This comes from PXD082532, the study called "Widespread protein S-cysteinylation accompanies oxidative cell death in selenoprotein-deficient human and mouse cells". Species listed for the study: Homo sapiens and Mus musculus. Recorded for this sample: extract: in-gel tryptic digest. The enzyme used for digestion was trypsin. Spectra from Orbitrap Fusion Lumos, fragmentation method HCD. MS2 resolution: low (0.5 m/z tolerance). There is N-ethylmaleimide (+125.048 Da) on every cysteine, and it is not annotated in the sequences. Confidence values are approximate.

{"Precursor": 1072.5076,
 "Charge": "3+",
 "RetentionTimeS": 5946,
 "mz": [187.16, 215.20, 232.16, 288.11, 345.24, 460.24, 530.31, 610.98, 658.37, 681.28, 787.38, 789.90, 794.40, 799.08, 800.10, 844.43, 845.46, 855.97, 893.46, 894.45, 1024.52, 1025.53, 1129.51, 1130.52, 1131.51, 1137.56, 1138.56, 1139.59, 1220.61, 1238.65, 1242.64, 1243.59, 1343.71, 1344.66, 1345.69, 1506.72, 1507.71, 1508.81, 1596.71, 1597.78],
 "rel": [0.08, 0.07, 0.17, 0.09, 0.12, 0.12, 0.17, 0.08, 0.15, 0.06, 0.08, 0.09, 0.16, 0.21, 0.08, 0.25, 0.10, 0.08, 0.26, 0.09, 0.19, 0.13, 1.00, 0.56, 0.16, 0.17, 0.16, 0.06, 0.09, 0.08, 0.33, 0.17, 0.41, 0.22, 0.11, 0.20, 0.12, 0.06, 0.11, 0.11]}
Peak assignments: y2 232.16; y3 345.24; y5 530.31; y6 658.37; y7 787.38; y8 844.43; y10 1129.51; y11 1242.64; y13 1506.72; b7 681.28; b8 794.40; b9 893.46; b10 1024.52; b11 1137.56; b12 1238.65; b16 1596.71; b16^2 799.08; b12-H2O 1220.61; b12-H2O^2 610.98; b16-H2O^2 789.90; y12 or b25^2 1343.71; y8 iso1 845.46; b9 iso1 894.45; b10 iso1 1025.53; y10 iso1 1130.52; y11 iso1 1243.59; y13 iso1 1507.71; b16 iso1 1597.78
Top candidate: VASGNDHLVMLTADGDLYTLGCGEQGQLGR - 99%
Modifications: only the fixed ones | Formula: C135H215N39O48S2 | Precursor mass error: -0.4 ppm | Bond coverage: 16 of 29 | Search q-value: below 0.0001 | Observed mass: 3214.501 Da | Order taken from the database: V1-H7, A13-D16, Y18-T19, G21-C22, G26-Q27, G29-R30